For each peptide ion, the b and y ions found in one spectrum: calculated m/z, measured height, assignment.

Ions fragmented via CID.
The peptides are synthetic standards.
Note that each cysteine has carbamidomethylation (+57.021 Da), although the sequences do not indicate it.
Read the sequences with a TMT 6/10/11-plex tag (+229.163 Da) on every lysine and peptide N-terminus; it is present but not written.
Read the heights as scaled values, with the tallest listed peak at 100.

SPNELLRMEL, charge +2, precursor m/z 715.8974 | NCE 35
261.145	1	y2
317.202	14	b1
331.189	2	y5++
414.255	16	b2
520.309	22	b7++
528.298	4	b3
548.286	4	y4
557.800	4	y9++
585.829	66	b8++
650.350	100	b9++
657.341	20	b4
661.370	6	y5
770.425	15	b5
774.454	14	y6
883.509	10	b6
903.497	2	y7
1017.540	3	y8
1114.593	29	y9

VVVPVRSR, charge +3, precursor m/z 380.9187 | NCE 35
131.579	8	y2++
175.119	14	y1
209.630	1	y3++
259.164	3	y4++
262.151	11	y2
307.690	34	y5++
329.239	16	b1
357.224	10	y6++
406.759	31	y7++
418.252	6	y3
428.307	100	b2
440.303	22	b6++
483.819	15	b7++
517.320	5	y4
527.375	66	b3
614.373	23	y5
713.442	2	y6
723.497	2	b5
812.510	1	y7

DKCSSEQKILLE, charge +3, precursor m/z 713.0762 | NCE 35
345.197	13	b1
431.746	3	b3++
475.263	6	b4++
518.779	6	b5++
551.339	100	y7++
583.300	26	b6++
647.329	16	b7++
825.958	29	b8++
844.570	6	y5
862.486	10	b3
882.500	13	b9++
897.016	35	y11++
939.042	16	b10++
972.629	10	y6

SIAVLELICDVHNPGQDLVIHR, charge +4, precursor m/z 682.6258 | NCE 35
312.178	5	y2
313.179	8	y8+++
319.211	3	y5++
345.530	2	y9+++
376.724	62	y6++
383.544	3	y10+++
425.262	27	y3
430.286	14	b2
440.754	3	y7++
462.253	8	y12+++
469.264	8	y8++
500.595	8	y13+++
501.323	19	b3
517.791	14	y9++
524.330	40	y4
553.939	11	y14+++
574.812	24	y10++
591.634	33	y15+++
600.392	90	b4
629.328	16	y16+++
637.414	89	y5
643.342	19	y11++
692.876	11	y12++
710.037	13	y18+++
713.476	22	b5
743.060	8	y19+++
750.389	38	y13++
752.441	27	y6
766.739	16	y20+++
790.439	22	b12++
804.434	14	y21+++
830.405	100	y14++
842.518	56	b6
847.461	49	b13++
851.795	33	b21+++
880.500	17	y7
886.947	41	y15++
895.987	5	b14++
924.498	21	b15++
937.521	11	y8
943.489	11	y16++
955.603	35	b7
988.527	16	b16++
1008.010	29	y17++
1034.574	17	y9
1046.041	29	b17++
1064.552	2	y18++
1068.687	8	b8
1102.583	8	b18++
1148.617	3	y10
1152.117	5	b19++
1206.147	3	y21++
1208.659	3	b20++
1343.744	2	b10

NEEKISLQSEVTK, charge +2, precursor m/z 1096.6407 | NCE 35
344.213	5	b1
376.276	33	y1
473.256	15	b2
477.323	47	y2
576.392	39	y3
602.298	15	b3
700.911	11	b8++
705.434	17	y4
744.427	6	b9++
792.466	47	y5
795.995	48	y10++
808.948	29	b10++
858.483	29	b11++
860.516	36	y11++
909.006	26	b12++
920.525	29	y6
925.038	27	y12++
959.556	68	b4
1033.609	100	y7
1072.640	65	b5
1120.641	89	y8
1159.672	27	b6
1233.725	35	y9
1272.756	27	b7
1400.815	38	b8
1487.847	8	b9
1590.983	23	y10
1616.890	33	b10
1715.958	35	b11
1720.026	8	y11
1817.006	17	b12
1849.068	3	y12

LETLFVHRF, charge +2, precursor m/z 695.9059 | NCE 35
322.187	3	y2
343.254	23	b1
459.246	8	y3
460.261	2	y7++
472.297	22	b2
524.782	16	y8++
535.316	5	b7++
558.315	6	y4
573.345	8	b3
613.366	100	b8++
686.429	34	b4
705.383	8	y5
818.467	7	y6
833.497	28	b5
919.515	27	y7
932.565	37	b6
1048.557	32	y8
1069.624	8	b7

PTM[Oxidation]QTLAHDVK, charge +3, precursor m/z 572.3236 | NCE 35
364.219	85	y4++
376.276	44	y1
399.737	23	y5++
428.271	5	b2
456.279	7	y6++
475.344	82	y2
506.803	5	y7++
575.306	3	b3
590.371	100	y3
620.813	66	b9++
644.350	2	y9++
670.348	12	b10++
694.874	2	y10++
703.365	7	b4
727.430	55	y4
798.467	26	y5
804.412	15	b5
911.551	4	y6
917.496	18	b6
988.534	45	b7
1012.599	2	y7

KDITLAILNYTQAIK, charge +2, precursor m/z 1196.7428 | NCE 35
376.276	40	y1
489.360	25	y2
560.397	26	y3
587.428	25	b1
607.400	11	b7++
663.942	11	b8++
682.411	1	y10++
688.456	18	y4
702.455	100	b2
720.963	18	b9++
789.503	31	y5
802.495	18	b10++
815.539	28	b3
853.019	22	b11++
903.532	3	y14++
916.587	48	b4
952.567	87	y6
1009.109	15	b14++
1029.671	54	b5
1066.609	54	y7
1100.708	76	b6
1179.693	64	y8
1213.792	60	b7
1292.778	46	y9
1326.876	50	b8
1363.815	55	y10
1440.919	44	b9
1476.899	26	y11
1577.946	44	y12
1603.982	34	b10
1691.031	74	y13
1705.030	14	b11
1806.057	35	y14
1833.089	29	b12
1904.126	40	b13

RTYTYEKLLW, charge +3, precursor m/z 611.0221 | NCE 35
205.097	9	y1
318.181	9	y2
376.219	6	b4++
457.750	18	b5++
487.319	3	b2
522.272	24	b6++
650.382	3	b3
700.901	52	b7++
757.443	97	b8++
788.523	15	y4
813.985	100	b9++
917.566	6	y5
1043.536	3	b6

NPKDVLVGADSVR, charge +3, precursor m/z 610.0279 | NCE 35
175.119	3	y1
302.656	1	y6++
344.213	12	b1
352.190	1	y7++
361.219	33	y3
399.766	5	b3++
408.732	4	y8++
441.266	1	b2
457.279	48	b4++
476.246	2	y4
506.813	36	b5++
515.780	2	y10++
547.283	10	y5
563.355	37	b6++
604.305	4	y6
612.889	3	b7++
641.400	7	b8++
676.919	8	b9++
694.409	2	y11++
703.373	11	y7
734.432	100	b10++
742.935	48	y12++
777.948	18	b11++
798.524	1	b3
816.457	13	y8
827.482	8	b12++
913.551	2	b4
915.526	34	y9
1030.553	2	y10
1125.703	2	b6

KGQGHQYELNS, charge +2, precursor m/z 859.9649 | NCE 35
462.219	2	y4
483.798	8	b5++
547.827	32	b6++
587.428	8	b1
625.283	1	y5
629.359	24	b7++
644.450	2	b2
693.880	62	b8++
750.422	52	b9++
753.341	2	y6
772.508	7	b3
807.444	100	b10++
829.530	10	b4
890.400	2	y7
947.422	1	y8
966.589	11	b5
1094.647	5	b6
1132.502	2	y10

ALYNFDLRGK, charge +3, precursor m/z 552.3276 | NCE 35
301.207	1	b1
351.745	100	y4++
376.276	1	y1
414.291	2	b2
433.297	9	y2
577.355	1	b3
611.843	1	b8++
621.346	1	y8++
677.888	2	y9++
691.398	2	b4
953.493	31	b6

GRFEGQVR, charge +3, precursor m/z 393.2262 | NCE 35
137.597	1	y2++
175.119	41	y1
201.627	8	y3++
222.150	35	b2++
230.137	30	y4++
274.187	54	y2
287.192	20	b1
294.659	9	y5++
295.684	11	b3++
360.206	77	b4++
368.193	26	y6++
402.246	16	y3
443.293	15	b2
446.243	11	y7++
452.746	100	b6++
459.267	99	y4
502.280	96	b7++
588.310	19	y5
590.361	4	b3
735.378	11	y6
776.425	1	b5
904.484	5	b6